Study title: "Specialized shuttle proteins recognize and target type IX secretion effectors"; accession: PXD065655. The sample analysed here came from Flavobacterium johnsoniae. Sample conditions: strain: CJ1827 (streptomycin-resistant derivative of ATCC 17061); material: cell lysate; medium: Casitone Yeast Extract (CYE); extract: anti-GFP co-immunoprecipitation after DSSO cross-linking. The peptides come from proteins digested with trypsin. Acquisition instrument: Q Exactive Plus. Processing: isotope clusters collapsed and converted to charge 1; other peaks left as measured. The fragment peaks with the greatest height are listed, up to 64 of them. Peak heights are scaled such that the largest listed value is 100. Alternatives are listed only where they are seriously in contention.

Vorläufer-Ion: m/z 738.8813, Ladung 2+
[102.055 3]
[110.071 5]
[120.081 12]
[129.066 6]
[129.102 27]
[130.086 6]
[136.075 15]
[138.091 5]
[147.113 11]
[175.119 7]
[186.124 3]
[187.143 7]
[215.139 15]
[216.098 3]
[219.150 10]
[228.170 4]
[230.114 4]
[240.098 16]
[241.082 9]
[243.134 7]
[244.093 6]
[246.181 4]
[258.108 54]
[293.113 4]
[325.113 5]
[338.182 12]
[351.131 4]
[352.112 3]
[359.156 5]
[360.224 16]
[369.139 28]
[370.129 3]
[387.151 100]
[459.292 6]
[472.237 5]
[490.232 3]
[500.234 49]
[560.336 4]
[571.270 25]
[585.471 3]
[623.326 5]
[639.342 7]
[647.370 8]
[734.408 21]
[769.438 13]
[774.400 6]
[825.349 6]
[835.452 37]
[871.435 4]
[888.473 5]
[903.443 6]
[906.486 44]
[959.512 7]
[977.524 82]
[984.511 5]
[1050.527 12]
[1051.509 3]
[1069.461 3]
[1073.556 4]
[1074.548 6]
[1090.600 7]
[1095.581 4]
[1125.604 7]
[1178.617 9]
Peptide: [Formyl]-TQEIAATSSTVNVK
ID confidence: highly likely
Mods: formylation on the N-terminus; Precursor error: +0.9 ppm; Explained intensity: 74%; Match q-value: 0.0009; Protein: SusC-like TonB-dependent receptor (Fjoh_0403, A5FMY7); Protein's organism: Flavobacterium johnsoniae
Labelled peaks: a1 at 102.055, y1-H2O at 129.102, y1-NH3 at 130.086, y1 at 147.113, EI-CO internal at 215.139, y2-H2O at 228.170, a2 at 230.114, b2-H2O at 240.098, b2-NH3 at 241.082, EI internal at 243.134, y2 at 246.181, b2 at 258.108, a3 at 359.156, y3 at 360.224, b3-H2O at 369.139, b3-NH3 at 370.129, b3 at 387.151, y4 at 459.292, a4 at 472.237, b4 at 500.234, y5 at 560.336, b5 at 571.270, y6 at 647.370, y7 at 734.408, y8 at 835.452, y9-H2O at 888.473, y9 at 906.486, y10-H2O at 959.512, y10 at 977.524, y11 at 1090.600